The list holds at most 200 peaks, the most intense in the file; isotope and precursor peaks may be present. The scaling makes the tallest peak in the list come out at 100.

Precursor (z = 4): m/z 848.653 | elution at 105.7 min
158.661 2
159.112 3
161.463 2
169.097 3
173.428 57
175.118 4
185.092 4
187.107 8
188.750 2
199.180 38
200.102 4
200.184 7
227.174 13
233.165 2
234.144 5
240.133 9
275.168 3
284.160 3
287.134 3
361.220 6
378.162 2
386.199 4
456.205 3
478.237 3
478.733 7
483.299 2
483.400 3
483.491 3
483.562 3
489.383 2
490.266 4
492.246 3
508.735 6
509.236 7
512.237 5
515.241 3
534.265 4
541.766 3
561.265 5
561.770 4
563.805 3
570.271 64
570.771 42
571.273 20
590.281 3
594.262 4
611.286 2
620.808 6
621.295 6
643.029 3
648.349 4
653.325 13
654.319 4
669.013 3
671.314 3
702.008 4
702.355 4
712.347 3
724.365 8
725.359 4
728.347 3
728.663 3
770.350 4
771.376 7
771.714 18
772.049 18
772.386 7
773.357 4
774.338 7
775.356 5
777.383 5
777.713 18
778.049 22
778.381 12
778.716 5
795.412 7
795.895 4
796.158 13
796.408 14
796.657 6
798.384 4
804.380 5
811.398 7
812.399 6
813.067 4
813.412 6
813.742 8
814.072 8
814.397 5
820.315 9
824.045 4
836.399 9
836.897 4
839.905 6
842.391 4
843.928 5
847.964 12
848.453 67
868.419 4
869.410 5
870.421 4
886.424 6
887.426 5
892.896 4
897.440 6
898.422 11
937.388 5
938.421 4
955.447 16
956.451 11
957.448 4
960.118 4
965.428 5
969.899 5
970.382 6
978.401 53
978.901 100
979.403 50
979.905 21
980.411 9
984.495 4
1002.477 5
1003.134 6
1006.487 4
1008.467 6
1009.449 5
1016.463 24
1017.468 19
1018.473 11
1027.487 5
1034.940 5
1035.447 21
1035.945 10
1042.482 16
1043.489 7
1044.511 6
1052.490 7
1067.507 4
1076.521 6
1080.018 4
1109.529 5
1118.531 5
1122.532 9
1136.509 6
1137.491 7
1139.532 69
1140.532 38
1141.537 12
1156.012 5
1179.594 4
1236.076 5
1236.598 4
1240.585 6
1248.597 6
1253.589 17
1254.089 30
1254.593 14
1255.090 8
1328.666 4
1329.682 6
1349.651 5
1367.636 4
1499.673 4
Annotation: y1 +R at 175.118; y2 +K[Carboxymethyl] at 361.220; y3 +E at 490.266; y4 +Y at 653.325; y5 +A at 724.365; y6 +S at 811.398; y7 +S at 898.422; y8 +G at 955.447; y8^2 at 478.237; y9 +S at 1042.482; y10 +P at 1139.532; y10^2 at 570.271; y11 +T at 1240.585; y14 +DGS at 1499.673; y23^2 at 1253.589; b2 +VS at 187.107; b4 +AQ at 386.199; b5 +E at 515.241; b8 +GNS at 773.357; b9 +L at 886.424; b17^2 at 897.440; b21^2 at 1076.521; y8-NH3 at 938.421; y10-H2O^2 at 561.265; b2-H2O at 169.097; b3-H2O at 240.133; b9-H2O at 868.419; b9-NH3 at 869.410; b21-H2O^2 at 1067.507; b22-NH3^2 at 1118.531; a2 at 159.112; internal PVS at 284.160; internal SAQ at 287.134; y10-H2O^2 13C at 561.770; y10^2 13C at 570.771; y10^2 13C2 at 571.273; y6 13C at 812.399; b9-NH3 13C at 870.421; b9 13C at 887.426; y8 13C at 956.451; y8 13C2 at 957.448; y9 13C at 1043.489; y10 13C at 1140.532; y10 13C2 at 1141.537; y23^2 13C at 1254.089; y23^2 13C2 at 1254.593; y23^2 13C3 at 1255.090
ID: VSAQEGNSLPVSAFKDYVDGSTPSGSSAYEK[Carboxymethyl]R - moderate, 75%

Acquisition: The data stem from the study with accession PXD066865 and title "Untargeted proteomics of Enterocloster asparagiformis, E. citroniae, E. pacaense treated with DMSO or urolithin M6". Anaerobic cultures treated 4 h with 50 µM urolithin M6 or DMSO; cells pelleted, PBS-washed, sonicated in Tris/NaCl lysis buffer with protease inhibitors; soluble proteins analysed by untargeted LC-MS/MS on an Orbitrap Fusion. Experimental condition: material: cell lysate; treatment: vehicle (DMSO); time: 4 h. Enzyme: trypsin. Recorded on Orbitrap Fusion.